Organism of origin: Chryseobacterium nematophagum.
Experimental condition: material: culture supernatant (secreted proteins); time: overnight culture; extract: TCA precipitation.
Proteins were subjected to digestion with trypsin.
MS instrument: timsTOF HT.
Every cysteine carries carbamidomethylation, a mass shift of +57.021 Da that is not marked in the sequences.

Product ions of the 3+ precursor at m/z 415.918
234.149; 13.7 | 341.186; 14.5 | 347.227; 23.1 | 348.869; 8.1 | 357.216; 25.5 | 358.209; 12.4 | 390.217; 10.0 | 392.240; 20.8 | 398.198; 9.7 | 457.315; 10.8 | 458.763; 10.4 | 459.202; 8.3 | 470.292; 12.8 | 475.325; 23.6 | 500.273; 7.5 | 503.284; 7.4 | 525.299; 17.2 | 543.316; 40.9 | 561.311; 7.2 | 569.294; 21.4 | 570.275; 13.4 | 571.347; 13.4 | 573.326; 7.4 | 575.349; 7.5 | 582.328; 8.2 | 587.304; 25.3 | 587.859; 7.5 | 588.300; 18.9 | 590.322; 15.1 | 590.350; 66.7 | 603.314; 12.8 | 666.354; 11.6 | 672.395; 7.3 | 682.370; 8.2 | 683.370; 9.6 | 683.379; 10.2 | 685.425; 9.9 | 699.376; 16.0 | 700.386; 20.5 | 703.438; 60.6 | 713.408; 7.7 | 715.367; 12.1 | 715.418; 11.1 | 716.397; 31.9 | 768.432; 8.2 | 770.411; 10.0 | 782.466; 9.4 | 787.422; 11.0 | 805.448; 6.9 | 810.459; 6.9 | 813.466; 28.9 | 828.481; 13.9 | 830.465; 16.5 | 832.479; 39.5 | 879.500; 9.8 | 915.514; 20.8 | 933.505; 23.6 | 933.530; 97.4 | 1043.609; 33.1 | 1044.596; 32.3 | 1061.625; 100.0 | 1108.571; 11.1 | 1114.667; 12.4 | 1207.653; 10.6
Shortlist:
1) ALKTEIDKLSK (0.99)
Modified residues: none
Chemical formula: C55H100N14O18
Theoretical neutral mass: 1244.7340 Da
Bond coverage: 9 of 10
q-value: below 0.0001
Residues whose order the peaks leave open: S10-K11
Marked peaks: y9 1061.625, y8 933.530, y5 590.350, y6 703.438, b5 543.316, y7 832.479, y9-H2O 1043.609, y9-NH3 1044.596, int(IDK) 357.216, y4 475.325, y3 347.227, y8-H2O 915.514, y10(3+) 392.240, y2 234.149, y4-H2O 457.315, y6-H2O 685.425, y10(2+) 587.859, y5-NH3 573.326